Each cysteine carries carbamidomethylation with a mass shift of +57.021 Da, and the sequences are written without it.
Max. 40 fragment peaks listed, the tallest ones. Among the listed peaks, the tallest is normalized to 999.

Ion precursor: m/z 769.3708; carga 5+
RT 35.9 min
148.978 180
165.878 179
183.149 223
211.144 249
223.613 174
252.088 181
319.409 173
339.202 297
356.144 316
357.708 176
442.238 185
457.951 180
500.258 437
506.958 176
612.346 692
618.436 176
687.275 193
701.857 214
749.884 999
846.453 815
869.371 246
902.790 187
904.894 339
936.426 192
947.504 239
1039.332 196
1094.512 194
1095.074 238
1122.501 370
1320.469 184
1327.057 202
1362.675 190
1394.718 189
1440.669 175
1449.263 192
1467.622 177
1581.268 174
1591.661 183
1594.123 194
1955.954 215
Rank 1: SNPQHRESWPGMGSGEAPTPLQPPEEVTPHPATPAR
Match confidence: 0.60
Ion assignments:
y6 612.346
y8 846.453
y9 947.504
y14++ 749.884
y14+++ 500.258
b8 936.426
b9 1122.501
b16++ 869.371
b17++ 904.894
b15-NH3 1591.661
a9 1094.512
internal PL-CO 183.149
internal PL 211.144
internal PLQ 339.202
internal PEE 356.144

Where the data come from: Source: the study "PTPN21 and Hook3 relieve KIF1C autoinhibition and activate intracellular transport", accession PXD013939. Material from Homo sapiens was analysed. Proteins were cut into peptides with trypsin. The mass spectrometer used for acquisition was Orbitrap Fusion.